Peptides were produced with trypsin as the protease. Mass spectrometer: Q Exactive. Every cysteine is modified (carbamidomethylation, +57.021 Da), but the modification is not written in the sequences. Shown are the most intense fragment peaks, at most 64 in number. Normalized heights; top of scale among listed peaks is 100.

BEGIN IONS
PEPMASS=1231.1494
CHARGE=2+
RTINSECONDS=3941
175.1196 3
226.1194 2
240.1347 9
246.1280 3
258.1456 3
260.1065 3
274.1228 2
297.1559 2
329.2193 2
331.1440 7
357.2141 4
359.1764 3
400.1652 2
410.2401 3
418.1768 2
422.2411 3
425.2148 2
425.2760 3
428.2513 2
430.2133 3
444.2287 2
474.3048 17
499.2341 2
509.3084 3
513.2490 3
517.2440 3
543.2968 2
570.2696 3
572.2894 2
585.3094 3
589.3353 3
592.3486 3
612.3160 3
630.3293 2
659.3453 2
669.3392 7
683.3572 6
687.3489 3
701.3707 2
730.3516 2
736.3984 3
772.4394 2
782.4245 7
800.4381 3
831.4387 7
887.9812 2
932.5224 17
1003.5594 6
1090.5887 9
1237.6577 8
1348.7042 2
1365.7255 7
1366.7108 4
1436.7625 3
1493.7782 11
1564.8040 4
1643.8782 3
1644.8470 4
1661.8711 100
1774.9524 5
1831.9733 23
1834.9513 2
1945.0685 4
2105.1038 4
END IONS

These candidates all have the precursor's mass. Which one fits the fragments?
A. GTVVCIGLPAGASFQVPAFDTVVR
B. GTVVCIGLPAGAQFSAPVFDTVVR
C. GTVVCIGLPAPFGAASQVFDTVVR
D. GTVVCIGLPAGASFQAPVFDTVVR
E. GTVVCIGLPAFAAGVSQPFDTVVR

B fits best.

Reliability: 99%
Ions assigned:
ion	m/z
y16	1661.8711
y18	1831.9733
y8	932.5224
y4	474.3048
y14	1493.7782
b3-18	240.1347
y10	1090.5887
y11	1237.6577
b8-18	782.4245
y12	1365.7255
y16^2	831.4387
b7-18	669.3392
CIG internal	331.1440
y12^2	683.3572
y9	1003.5594
y17	1774.9524
y16-17	1644.8470
y19	1945.0685
y15	1564.8040
b4	357.2141
y20	2105.1038
b3	258.1456
b7	687.3489
VVC internal	359.1764
y13	1436.7625
y1	175.1196
b5	517.2440
VC internal	260.1065
b6-18	612.3160
y6	736.3984
y5	589.3353
VCIG internal	430.2133
b8	800.4381
CI-28 internal	246.1280
CI internal	274.1228
PAGAQ internal	425.2148
PAGA internal	297.1559
CIGL internal	444.2287
a8	772.4394
b5-18	499.2341
PVFDTV internal	659.3453
a4	329.2193
y12-17	1348.7042
b6	630.3293
PAG internal	226.1194
y17^2	887.9812